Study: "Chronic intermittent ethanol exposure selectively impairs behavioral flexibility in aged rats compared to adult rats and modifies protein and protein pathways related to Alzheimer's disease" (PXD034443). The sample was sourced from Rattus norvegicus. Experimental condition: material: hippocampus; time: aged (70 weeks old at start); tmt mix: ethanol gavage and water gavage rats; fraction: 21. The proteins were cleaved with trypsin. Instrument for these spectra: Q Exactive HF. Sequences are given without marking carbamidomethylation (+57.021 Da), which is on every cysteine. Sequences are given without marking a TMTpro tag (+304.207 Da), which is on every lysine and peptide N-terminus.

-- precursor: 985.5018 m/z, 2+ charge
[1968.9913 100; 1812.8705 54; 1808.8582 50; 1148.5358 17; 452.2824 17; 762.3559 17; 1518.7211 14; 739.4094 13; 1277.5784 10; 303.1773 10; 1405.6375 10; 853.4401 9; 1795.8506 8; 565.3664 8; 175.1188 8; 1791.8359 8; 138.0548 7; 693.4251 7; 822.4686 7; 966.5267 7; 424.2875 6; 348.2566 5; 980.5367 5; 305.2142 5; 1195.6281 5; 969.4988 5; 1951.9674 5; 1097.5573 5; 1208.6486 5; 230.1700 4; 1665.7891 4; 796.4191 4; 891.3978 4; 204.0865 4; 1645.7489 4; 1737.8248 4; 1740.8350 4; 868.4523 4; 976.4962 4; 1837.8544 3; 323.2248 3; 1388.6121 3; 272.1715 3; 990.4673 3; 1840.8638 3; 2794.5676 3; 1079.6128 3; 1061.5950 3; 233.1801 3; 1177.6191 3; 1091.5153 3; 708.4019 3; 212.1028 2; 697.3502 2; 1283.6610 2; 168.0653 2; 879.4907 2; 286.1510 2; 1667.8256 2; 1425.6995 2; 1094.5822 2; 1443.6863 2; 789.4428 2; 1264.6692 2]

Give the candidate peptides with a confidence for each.
FLQEGTVEGCLEQR - 99%

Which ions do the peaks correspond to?
175.1188: y1, 286.1510: y2-NH3, 303.1773: y2, 305.2142: whole tag, 424.2875: a1, 452.2824: b1, 565.3664: b2, 693.4251: b3, 762.3559: y6, 822.4686: b4, 879.4907: b5, 891.3978: y7, 976.4962: precursor-H2O++, 980.5367: b6, 990.4673: y8, 1061.5950: b7-H2O, 1079.6128: b7, 1091.5153: y9, 1148.5358: y10, 1208.6486: b8, 1277.5784: y11, 1388.6121: y12-NH3, 1405.6375: y12, 1425.6995: b10, 1518.7211: y13, 1667.8256: b12

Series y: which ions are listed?
y1, y2, y6, y7, y8, y9, y10, y11, y12 and y13.

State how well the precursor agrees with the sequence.
Error in ppm: -0.5 (calculated m/z 985.5023).

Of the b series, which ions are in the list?
b1, b2, b3, b4, b5, b6, b7, b8, b10 and b12.

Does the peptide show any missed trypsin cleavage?
No missed sites.